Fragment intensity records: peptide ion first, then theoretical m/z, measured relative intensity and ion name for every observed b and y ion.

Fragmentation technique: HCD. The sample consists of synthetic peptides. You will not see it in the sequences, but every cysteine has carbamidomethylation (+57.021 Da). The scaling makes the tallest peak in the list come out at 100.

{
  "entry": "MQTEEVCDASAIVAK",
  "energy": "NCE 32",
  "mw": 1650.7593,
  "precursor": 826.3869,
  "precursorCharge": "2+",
  "peaks": [[260.106, 100, "b2"], [934.466, 80, "y9"], [1392.667, 55, "y13"], [1033.535, 46, "y10"], [317.218, 37, "y3"], [1162.577, 37, "y11"], [218.150, 33, "y2"], [361.154, 30, "b3"], [1291.620, 27, "y12"], [659.409, 23, "y7"], [774.436, 23, "y8"], [430.302, 20, "y4"], [588.372, 20, "y6"], [147.113, 16, "y1"], [501.340, 13, "y5"], [619.239, 12, "b5"], [490.197, 8, "b4"], [718.308, 6, "b6"], [467.737, 3, "y9++"], [878.338, 1, "b7"], [1222.471, 1, "b11"]]
}

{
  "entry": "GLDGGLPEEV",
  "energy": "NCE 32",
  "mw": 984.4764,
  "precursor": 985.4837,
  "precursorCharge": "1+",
  "peaks": [[473.224, 100, "y4"], [400.183, 16, "b5"], [247.129, 8, "y2"], [376.171, 5, "y3"], [513.267, 5, "b6"], [286.140, 4, "b3"], [343.161, 4, "b4"], [586.308, 4, "y5"], [118.086, 3, "y1"], [171.113, 2, "b2"]]
}

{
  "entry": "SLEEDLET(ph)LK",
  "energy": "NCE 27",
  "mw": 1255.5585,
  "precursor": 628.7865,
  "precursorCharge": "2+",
  "peaks": [[1056.450, 100, "y8"], [201.123, 80, "b2"], [798.365, 40, "y6"], [927.407, 39, "y7"], [330.166, 22, "b3"], [570.253, 20, "y4"], [683.338, 20, "y5"], [147.113, 14, "y1"], [260.197, 9, "y2"], [459.209, 7, "b4"], [585.271, 5, "y9++"], [528.728, 4, "y8++"], [574.235, 4, "b5"]]
}

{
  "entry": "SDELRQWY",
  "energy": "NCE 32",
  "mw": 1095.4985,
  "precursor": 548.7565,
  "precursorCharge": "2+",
  "peaks": [[182.081, 100, "y1"], [894.447, 83, "y6"], [729.353, 76, "b6"], [203.066, 68, "b2"], [765.404, 68, "y5"], [652.320, 58, "y4"], [601.294, 52, "b5"], [915.432, 50, "b7"], [332.109, 30, "b3"], [368.160, 23, "y2"], [1009.474, 14, "y7"], [458.220, 12, "b7++"]]
}

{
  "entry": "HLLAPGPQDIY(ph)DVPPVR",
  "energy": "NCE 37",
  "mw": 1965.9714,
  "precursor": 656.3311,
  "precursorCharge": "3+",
  "peaks": [[468.293, 100, "y4"], [925.418, 53, "y7"], [589.346, 46, "b6"], [435.271, 42, "b4"], [567.361, 38, "y5"], [251.150, 29, "b2"], [175.119, 23, "y1"], [929.484, 22, "b9"], [682.388, 19, "y6"], [1153.529, 18, "y9"], [364.234, 16, "b3"], [371.240, 16, "y3"], [1038.502, 11, "y8"], [234.650, 10, "y4++"], [814.457, 10, "b8"]]
}

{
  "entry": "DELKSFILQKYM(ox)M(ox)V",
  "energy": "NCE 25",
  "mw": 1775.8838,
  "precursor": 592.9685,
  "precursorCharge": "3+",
  "peaks": [[833.440, 100, "b7"], [831.374, 77, "y6"], [720.356, 64, "b6"], [703.315, 44, "y5"], [756.892, 39, "b12++"], [245.077, 33, "b2"], [472.733, 30, "y7++"], [944.458, 29, "y7"], [118.086, 26, "y1"], [265.122, 26, "y2"], [766.914, 25, "y12++"], [830.410, 19, "b13++"], [946.524, 18, "b8"], [416.191, 15, "y6++"], [417.224, 13, "b7++"], [473.766, 13, "b8++"], [575.220, 13, "y4"], [683.374, 12, "b11++"], [710.372, 11, "y11++"], [358.161, 10, "b3"], [1074.583, 9, "b9"], [412.157, 5, "y3"], [486.256, 5, "b4"], [360.682, 4, "b6++"], [537.795, 4, "b9++"], [573.288, 3, "b5"]]
}

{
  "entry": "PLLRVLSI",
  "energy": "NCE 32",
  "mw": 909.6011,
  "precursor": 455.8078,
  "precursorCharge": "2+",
  "peaks": [[700.472, 100, "y6"], [813.556, 78, "y7"], [219.134, 28, "y2"], [692.482, 23, "b6"], [132.102, 22, "y1"], [587.388, 21, "y5"], [211.144, 17, "b2"], [779.514, 17, "b7"], [579.398, 16, "b5"], [480.329, 14, "b4"], [346.745, 11, "b6++"], [290.202, 10, "b5++"], [240.668, 9, "b4++"], [390.261, 6, "b7++"]]
}

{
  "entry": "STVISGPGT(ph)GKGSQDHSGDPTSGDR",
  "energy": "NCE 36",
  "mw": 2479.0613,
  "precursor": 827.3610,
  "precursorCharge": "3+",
  "peaks": [[632.300, 100, "y6"], [175.119, 16, "y1"], [891.380, 16, "y9"], [189.087, 13, "b2"], [1028.439, 13, "y10"], [804.348, 12, "y8"], [288.155, 11, "b3"], [800.851, 11, "y16++"], [708.293, 6, "y14++"], [1415.578, 6, "y14"], [514.723, 5, "y10++"], [747.327, 5, "y7"], [434.199, 4, "y4"], [867.378, 3, "b18++"]]
}

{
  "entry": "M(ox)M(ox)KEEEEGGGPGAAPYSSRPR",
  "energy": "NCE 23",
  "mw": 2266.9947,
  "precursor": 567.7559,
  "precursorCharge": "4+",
  "peaks": [[386.872, 100, "y11+++"], [579.804, 99, "y11++"], [665.337, 71, "y14++"], [636.826, 36, "y13++"], [555.708, 33, "b10++"], [405.879, 30, "y12+++"], [470.175, 28, "b7++"], [531.278, 26, "y10++"], [608.315, 25, "y12++"], [467.249, 18, "y8++"], [498.686, 15, "b8++"], [729.858, 15, "y15++"], [527.197, 11, "b9++"], [405.654, 10, "b6++"], [443.893, 10, "y14+++"], [502.767, 10, "y9++"], [1110.408, 10, "b10"], [431.730, 8, "y7++"], [658.649, 7, "y19+++"], [810.301, 7, "b6"], [939.343, 6, "b7"], [424.886, 5, "y13+++"], [1053.386, 5, "b9"], [486.908, 4, "y15+++"], [681.258, 4, "b5"], [295.078, 3, "b2"], [996.365, 3, "b8"], [341.133, 2, "b5++"], [604.234, 2, "b11++"], [632.745, 2, "b12++"], [668.263, 2, "b13++"], [794.379, 2, "y16++"], [707.660, 1, "y20+++"]]
}

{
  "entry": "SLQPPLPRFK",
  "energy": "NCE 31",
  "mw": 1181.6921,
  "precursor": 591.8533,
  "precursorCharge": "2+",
  "peaks": [[854.525, 100, "y7"], [427.766, 58, "y7++"], [757.472, 22, "y6"], [201.123, 15, "b2"], [547.335, 11, "y4"], [329.182, 8, "b3"], [379.240, 5, "y6++"], [982.583, 4, "y8"], [548.337, 2, "y9++"], [660.419, 2, "y5"], [426.235, 1, "b4"]]
}